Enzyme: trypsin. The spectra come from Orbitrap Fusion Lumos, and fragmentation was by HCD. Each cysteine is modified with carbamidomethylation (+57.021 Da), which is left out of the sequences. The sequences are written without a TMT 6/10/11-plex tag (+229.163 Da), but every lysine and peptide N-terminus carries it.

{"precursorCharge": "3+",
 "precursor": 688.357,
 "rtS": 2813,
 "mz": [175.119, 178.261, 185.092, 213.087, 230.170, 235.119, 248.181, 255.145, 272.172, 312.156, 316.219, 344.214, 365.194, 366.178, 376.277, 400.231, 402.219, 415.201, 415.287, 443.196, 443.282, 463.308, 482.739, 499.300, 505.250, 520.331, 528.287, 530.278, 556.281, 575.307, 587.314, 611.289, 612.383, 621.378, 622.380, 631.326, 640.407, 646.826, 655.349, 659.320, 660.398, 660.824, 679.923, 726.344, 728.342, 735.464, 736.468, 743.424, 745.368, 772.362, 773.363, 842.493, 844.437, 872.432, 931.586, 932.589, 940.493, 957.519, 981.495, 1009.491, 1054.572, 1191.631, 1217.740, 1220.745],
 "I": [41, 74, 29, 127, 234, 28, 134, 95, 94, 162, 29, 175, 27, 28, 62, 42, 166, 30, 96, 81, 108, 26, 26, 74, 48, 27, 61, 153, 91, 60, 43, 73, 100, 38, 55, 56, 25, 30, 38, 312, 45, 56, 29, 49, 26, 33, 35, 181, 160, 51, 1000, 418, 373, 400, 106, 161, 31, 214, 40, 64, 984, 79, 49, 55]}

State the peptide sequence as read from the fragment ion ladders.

The 3+ precursor at m/z 688.357 corresponds to a neutral mass of 2062.049 Da.

Series: y; read from: C-terminus; start: water plus a proton (19.018):
y1 175.119: +156.101 = R
y2 272.172: +97.053 = P
y3 400.231: +128.059 = Q
y4 499.300: +99.069 = V
y5 612.383: +113.083 = L/I
y6 743.424: +131.041 = M
y7 842.493: +99.069 = V
y8 957.519: +115.026 = D
y9 1054.572: +97.053 = P
y10 1191.631: +137.059 = H
MH+ minus the last y ion: 871.43 = a gap of unknown composition

b series, N-terminal end first, starting from the mass of a proton (1.007):
b2 402.219: +401.212 = a mass that would fit D + G, after taking off the terminal +229.16
b3 530.278: +128.059 = Q
b4 659.320: +129.042 = E
b5 773.363: +114.043 = N
b6 872.432: +99.069 = V
b7 1009.491: +137.059 = H

From these steps alone: [401.212]QENVHPDVMLVQPR. Any L could be I.

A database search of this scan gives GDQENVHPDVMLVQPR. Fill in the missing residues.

401.212: [TMT6plex]-GD, 401.211 by calculation
Whole peptide: calculated 2062.047 Da, measured 2062.049.

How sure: very strong, 99%
Labelled peaks: y1 (175.119), internal PD-CO (185.092), internal PD (213.087), intact tag (230.170), internal HP (235.119), y2-NH3 (255.145), y2 (272.172), internal PDV (312.156), y3 (400.231), b2 (402.219), internal PDVM (443.196), y4 (499.300), b7²⁺ (505.250), b3 (530.278), internal PDVML (556.281), y10-H2O²⁺ (587.314), b9²⁺ (611.289), y5 (612.383), a4 (631.326), internal PDVMLV (655.349), b4 (659.320), b10²⁺ (660.824), b11²⁺ (726.344), y6 (743.424), a5 (745.368), b5 (773.363), y7 (842.493), a6 (844.437), b6 (872.432), y8-NH3 (940.493), y8 (957.519), a7 (981.495), b7 (1009.491), y9 (1054.572), y10 (1191.631)